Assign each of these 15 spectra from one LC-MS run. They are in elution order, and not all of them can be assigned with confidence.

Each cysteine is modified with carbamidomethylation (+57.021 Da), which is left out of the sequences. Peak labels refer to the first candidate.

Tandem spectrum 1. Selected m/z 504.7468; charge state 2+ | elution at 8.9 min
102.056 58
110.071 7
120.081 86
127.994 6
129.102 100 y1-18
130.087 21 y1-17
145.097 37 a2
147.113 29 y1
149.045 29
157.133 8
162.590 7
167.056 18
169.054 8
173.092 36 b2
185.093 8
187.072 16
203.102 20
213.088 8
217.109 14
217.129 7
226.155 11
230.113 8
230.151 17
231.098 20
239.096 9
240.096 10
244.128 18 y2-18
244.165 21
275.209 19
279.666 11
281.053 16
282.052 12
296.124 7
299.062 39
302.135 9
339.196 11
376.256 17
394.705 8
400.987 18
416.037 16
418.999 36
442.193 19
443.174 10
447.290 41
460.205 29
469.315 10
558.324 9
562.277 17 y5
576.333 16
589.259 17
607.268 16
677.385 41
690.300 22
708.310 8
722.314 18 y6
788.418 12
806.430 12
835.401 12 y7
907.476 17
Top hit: TALCTAQDK selected as M+1, probability 99%
Molecular formula: C40H70N12O16S
Species: Anncaliia algerae
Observed mass: 1007.479 Da (M+1 peak)

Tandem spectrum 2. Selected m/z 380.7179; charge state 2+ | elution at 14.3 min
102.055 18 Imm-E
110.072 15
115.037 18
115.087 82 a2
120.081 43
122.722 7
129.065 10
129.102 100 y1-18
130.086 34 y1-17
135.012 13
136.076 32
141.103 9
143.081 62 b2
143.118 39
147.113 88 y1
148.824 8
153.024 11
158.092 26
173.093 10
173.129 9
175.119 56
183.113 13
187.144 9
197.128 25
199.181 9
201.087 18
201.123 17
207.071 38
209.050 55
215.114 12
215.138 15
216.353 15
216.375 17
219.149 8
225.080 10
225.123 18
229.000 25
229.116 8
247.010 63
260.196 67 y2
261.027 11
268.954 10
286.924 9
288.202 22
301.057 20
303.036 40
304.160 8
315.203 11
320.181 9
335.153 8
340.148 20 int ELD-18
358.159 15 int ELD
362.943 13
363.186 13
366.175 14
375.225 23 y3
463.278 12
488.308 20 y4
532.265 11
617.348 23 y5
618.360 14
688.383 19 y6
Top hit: AAELDIK selected as M+1, probability 99%
Molecular formula: C33H58N8O12
Species: Anncaliia algerae
Observed mass: 759.421 Da (M+1 peak)

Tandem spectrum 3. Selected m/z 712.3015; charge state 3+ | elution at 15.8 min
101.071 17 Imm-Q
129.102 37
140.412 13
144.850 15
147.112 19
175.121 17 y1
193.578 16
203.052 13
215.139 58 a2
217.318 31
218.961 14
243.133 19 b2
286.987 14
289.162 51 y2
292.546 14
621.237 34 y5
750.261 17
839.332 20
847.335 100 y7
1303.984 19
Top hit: LENNEM(ox)HYLQPEGCDNR, probability 90%
Molecular formula: C86H131N27O33S2
Error: -0.8 ppm
Species: Anncaliia algerae
Observed mass: 2133.883 Da

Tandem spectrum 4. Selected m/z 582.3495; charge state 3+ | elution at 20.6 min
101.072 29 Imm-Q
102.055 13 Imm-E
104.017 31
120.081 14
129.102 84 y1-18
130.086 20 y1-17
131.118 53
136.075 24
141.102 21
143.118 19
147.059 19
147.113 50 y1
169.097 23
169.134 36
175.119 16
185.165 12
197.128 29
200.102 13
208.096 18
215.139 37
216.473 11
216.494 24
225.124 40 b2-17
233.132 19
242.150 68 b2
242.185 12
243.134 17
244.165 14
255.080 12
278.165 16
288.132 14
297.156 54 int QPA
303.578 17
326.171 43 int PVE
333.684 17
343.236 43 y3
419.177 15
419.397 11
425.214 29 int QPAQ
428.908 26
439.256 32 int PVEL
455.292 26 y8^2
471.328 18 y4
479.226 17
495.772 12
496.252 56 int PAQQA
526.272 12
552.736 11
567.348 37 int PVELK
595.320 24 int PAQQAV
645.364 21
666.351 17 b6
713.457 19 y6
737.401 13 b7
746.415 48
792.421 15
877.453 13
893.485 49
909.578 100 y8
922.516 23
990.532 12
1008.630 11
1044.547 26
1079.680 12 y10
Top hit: IQPAQQAVPVELKPVK, probability 99%
Molecular formula: C80H137N21O22
Error: +1.1 ppm
Species: Anncaliia algerae
Observed mass: 1744.027 Da

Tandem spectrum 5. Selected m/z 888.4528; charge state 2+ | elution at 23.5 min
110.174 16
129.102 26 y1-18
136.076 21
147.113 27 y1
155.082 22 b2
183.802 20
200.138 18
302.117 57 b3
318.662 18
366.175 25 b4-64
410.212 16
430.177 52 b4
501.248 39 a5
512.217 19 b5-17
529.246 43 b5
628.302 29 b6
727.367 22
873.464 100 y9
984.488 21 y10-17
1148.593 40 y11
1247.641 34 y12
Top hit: PGM(ox)QVVFQPSGVTGEVK, probability 85%; alternatively another sequence or form, probability 15%
Molecular formula: C78H126N20O25S
Error: -0.7 ppm
Species: Anncaliia algerae
Observed mass: 1774.891 Da

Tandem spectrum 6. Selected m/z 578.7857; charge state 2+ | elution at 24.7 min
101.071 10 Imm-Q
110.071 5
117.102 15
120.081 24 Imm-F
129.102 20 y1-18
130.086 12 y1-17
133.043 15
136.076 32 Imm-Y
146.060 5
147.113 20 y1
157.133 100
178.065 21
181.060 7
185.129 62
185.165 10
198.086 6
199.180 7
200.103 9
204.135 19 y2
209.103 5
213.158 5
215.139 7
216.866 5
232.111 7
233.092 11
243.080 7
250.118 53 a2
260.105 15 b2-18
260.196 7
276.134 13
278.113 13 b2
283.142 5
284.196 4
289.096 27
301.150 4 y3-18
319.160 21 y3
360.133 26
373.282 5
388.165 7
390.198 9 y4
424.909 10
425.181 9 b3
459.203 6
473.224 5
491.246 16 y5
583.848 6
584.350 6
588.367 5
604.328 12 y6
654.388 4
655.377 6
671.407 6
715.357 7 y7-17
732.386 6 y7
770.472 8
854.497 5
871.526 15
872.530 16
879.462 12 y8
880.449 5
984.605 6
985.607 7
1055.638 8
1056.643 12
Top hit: NYFQITAN(deam)GK, probability 99%
Molecular formula: C52H77N13O17
Error: +0.7 ppm
Species: Anncaliia algerae
Observed mass: 1155.557 Da

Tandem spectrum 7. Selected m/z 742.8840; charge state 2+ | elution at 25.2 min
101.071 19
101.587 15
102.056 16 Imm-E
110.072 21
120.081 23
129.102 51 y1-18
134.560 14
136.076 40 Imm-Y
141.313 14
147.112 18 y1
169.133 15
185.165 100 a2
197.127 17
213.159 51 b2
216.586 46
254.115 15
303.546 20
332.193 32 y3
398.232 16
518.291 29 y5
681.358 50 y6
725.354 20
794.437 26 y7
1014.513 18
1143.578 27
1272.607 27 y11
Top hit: LVEEGYLYSVNAK, probability 99%
Molecular formula: C68H105N15O22
Error: -1.6 ppm
Species: Anncaliia algerae
Observed mass: 1483.753 Da

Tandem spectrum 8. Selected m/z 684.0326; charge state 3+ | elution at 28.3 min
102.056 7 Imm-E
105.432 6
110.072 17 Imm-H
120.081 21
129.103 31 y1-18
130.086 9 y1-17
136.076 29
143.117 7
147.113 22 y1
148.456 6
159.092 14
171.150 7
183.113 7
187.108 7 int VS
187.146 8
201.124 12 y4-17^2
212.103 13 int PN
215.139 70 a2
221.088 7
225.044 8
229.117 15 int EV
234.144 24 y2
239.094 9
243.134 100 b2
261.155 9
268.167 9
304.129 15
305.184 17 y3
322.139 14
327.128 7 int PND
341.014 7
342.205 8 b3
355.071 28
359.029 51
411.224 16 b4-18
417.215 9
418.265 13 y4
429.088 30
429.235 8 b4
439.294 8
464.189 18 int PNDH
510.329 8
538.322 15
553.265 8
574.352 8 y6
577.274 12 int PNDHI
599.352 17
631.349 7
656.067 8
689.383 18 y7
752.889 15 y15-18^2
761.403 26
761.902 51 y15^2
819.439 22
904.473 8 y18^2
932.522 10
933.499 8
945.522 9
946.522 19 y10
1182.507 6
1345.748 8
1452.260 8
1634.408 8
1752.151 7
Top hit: IEVSVPNDHIGTVN(deam)GVLASK, probability 99%
Molecular formula: C89H148N24O31
Error: +0.8 ppm
Species: Anncaliia algerae
Observed mass: 2049.076 Da

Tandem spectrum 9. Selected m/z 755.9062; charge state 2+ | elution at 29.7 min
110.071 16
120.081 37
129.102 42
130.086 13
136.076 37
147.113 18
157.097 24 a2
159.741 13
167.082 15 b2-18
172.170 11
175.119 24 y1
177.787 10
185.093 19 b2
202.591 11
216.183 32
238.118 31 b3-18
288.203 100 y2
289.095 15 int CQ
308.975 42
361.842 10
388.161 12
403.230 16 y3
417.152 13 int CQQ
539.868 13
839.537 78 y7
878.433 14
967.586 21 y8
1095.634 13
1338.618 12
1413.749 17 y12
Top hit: PSACQQPLLIDLR, probability 99%
Molecular formula: C65H111N19O20S
Error: +0.3 ppm
Species: Anncaliia algerae
Observed mass: 1509.798 Da

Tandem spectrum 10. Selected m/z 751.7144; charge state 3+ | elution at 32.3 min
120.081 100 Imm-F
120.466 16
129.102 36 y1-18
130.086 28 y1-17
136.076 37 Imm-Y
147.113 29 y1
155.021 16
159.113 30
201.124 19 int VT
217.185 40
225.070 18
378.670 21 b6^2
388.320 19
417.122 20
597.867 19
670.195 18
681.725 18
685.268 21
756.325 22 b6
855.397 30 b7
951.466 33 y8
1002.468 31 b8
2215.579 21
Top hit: M(ox)PRPEEVFVTVNEYGEVIK selected as M+1, probability 90%
Molecular formula: C101H158N24O32S
Species: Anncaliia algerae
Observed mass: 2252.121 Da (M+1 peak)

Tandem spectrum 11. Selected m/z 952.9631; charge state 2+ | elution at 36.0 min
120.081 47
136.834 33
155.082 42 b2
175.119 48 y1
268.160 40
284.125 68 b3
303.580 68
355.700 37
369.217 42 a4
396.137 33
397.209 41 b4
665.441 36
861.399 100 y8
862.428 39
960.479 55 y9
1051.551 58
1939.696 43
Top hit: GPELLTM(ox)WVGESEANVR selected as M+1, probability 90%
Molecular formula: C82H130N22O28S
Species: Anncaliia algerae
Observed mass: 1903.912 Da (M+1 peak)

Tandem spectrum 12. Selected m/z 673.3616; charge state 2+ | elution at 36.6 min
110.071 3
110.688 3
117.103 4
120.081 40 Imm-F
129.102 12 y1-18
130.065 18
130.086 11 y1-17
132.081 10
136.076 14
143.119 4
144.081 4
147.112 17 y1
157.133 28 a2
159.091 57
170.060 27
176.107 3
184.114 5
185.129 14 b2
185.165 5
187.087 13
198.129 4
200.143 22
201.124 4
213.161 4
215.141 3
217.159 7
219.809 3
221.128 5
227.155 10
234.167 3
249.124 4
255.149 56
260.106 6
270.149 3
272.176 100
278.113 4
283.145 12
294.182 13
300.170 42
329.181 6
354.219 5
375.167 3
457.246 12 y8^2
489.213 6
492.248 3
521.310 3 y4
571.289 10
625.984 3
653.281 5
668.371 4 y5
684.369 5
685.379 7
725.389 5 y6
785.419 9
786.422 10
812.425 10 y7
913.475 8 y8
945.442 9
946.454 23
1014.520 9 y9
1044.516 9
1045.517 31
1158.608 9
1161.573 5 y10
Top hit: AIFTTSGFNFLK, probability 95%
Molecular formula: C65H96N14O17
Error: +0.6 ppm
Species: Anncaliia algerae
Observed mass: 1344.709 Da

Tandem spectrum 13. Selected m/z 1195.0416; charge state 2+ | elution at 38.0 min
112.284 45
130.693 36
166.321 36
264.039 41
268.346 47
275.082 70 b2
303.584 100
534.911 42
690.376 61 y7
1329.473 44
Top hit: NCNEFTEICDGFLVGNASLTK, probability 60%; alternatively another sequence or form, probability 40%
Observed mass: 2388.069 Da

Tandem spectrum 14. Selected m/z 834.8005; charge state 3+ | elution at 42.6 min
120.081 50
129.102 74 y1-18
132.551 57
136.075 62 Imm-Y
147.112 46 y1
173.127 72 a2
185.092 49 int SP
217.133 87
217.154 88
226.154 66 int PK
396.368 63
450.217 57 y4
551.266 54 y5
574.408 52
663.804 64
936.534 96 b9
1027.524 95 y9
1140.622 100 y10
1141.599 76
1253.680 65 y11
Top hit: LSPKPSVINPSQILSYIITSTDK selected as M+1, probability 90%
Molecular formula: C113H189N27O36
Species: Anncaliia algerae
Observed mass: 2501.380 Da (M+1 peak)

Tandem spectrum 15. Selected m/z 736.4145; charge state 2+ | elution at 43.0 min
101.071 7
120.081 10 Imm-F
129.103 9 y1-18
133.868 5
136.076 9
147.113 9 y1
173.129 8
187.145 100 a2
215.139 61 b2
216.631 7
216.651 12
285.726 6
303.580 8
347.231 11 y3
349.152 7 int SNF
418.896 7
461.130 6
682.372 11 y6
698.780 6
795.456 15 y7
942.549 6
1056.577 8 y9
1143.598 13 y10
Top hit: TLLSNFLTFSSLK selected as M+1, probability 99%
Molecular formula: C69H111N15O20
Species: Anncaliia algerae
Observed mass: 1470.814 Da (M+1 peak)

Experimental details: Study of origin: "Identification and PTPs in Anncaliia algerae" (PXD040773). The material is from Anncaliia algerae. Spores germinated 2 h at 20 °C; polar tubes sonicated and purified by centrifugation; proteins extracted (total SDS/DTT, SDS, or sequential SDS then DTT), trypsin digested; nano-LC C18, Q Exactive HF-X, data-dependent acquisition, Mascot search. enzyme=trypsin. Fragmentation mode: HCD.